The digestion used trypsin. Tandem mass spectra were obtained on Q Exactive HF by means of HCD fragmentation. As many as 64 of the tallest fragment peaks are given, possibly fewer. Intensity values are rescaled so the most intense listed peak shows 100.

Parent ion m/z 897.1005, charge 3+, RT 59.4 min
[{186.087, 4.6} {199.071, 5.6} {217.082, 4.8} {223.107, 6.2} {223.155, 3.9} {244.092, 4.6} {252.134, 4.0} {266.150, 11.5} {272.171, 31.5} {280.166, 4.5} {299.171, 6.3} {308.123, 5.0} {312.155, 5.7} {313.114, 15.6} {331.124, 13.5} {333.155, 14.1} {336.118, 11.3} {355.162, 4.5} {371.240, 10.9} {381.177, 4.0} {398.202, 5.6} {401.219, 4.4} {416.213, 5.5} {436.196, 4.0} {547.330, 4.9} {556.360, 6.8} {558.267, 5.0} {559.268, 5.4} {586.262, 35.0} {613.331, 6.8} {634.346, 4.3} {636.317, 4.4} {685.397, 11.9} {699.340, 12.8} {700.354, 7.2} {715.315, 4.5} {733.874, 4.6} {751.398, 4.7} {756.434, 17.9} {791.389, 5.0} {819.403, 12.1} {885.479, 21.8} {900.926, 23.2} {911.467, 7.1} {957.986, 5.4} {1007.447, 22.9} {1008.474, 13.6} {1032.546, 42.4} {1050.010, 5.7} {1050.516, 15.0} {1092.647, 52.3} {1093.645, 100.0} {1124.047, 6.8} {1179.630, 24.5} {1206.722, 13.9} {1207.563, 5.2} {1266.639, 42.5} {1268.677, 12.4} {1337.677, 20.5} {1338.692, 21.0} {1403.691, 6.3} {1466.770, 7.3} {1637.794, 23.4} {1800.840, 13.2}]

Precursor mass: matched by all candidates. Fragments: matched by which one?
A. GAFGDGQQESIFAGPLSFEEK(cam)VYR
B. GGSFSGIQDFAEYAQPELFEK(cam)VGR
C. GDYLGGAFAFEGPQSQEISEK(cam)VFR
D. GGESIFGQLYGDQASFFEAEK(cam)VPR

GGESIFGQLYGDQASFFEAEK(cam)VPR, candidate D. For the b and y ions, the match counts are 3 for A, 0 for B, 1 for C and 17 for D.

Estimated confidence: 85%
Fragment matches:
272.171: y2
371.240: y3
556.360: y4
685.397: y5
756.434: y6
885.479: y7
1032.546: y8
1179.630: y9
1266.639: y10
1337.677: y11
1637.794: y14
819.403: y14++
1800.840: y15
900.926: y15++
1050.010: y18++
244.092: b3
331.124: b4
313.114: b4-H2O
186.087: internal-GQ
199.071: internal-ES-H2O
217.082: internal-ES
299.171: internal-GQL
333.155: internal-FGQ
336.118: internal-YGD
1338.692: y11 13C